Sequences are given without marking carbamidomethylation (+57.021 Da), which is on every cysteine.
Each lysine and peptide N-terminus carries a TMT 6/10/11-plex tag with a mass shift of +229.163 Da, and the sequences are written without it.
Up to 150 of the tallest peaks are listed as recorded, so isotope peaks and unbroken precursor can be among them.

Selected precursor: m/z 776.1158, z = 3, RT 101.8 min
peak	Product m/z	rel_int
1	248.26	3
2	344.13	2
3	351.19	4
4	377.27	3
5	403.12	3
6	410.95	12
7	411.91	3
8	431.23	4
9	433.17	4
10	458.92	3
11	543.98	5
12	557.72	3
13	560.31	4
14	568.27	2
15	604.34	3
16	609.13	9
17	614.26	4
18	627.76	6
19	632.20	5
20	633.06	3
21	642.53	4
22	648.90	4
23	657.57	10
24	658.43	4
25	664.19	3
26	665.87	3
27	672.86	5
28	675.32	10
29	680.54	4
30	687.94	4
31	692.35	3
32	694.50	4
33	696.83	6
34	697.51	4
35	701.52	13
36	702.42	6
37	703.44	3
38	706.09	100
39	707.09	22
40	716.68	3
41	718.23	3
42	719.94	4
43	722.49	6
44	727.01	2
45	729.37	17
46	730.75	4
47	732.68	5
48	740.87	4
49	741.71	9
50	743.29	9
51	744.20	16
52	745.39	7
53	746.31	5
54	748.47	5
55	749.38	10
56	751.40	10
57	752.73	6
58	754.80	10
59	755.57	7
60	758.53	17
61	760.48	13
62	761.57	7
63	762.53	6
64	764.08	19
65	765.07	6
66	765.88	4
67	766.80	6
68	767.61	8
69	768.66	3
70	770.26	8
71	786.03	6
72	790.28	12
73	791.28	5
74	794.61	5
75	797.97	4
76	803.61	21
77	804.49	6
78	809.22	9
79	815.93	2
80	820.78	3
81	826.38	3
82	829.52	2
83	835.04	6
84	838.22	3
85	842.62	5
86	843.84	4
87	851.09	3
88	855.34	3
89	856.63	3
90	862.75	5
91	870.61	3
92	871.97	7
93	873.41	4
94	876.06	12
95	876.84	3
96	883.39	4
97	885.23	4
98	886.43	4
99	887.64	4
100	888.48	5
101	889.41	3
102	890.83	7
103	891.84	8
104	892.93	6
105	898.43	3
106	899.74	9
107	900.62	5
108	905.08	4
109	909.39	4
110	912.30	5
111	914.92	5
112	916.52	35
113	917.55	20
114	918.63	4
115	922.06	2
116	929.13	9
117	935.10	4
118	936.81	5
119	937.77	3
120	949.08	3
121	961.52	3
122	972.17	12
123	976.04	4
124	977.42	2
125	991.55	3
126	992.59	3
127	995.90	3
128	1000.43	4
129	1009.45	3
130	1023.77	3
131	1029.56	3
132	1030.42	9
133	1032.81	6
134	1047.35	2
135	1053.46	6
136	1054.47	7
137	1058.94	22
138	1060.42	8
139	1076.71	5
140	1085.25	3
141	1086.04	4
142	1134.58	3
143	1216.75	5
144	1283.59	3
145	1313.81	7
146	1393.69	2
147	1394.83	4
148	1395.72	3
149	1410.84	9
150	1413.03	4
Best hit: NSPFQIPPPSPDSKK, very high
PTMs: only the fixed ones; Chemical formula: C98[13C]12H175N22[15N]3O29; Calculated mass: 2325.3301 Da; Bonds covered: 7 of 14; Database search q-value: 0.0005; Protein match: Liprin-beta-1 (PPFIBP1, Q86W92); Protein positions: 570-584; Taxon: Homo sapiens; Measured neutral mass: 2325.326 Da
Peak labels:
| m/z | ion |
|---|---|
| 344.13 | b1 |
| 410.95 | y3^2 |
| 431.23 | b2 |
| 609.13 | y7^2 |
| 657.57 | y8^2 |
| 675.32 | b4 |
| 706.09 | y9^2 |
| 770.26 | prec-H2O^3 |
| 803.61 | b5 or y3-NH3 |
| 916.52 | b6 |
| 917.55 | b6 13C |
| 1216.75 | y7 |
| 1313.81 | y8 |
| 1410.84 | y9 |

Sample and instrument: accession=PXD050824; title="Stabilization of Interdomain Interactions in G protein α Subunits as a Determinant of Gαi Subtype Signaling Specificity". The sample comes from Homo sapiens. Proteins were digested with trypsin. Measured on Orbitrap Fusion (CID). Fragment tolerance: 0.5 m/z.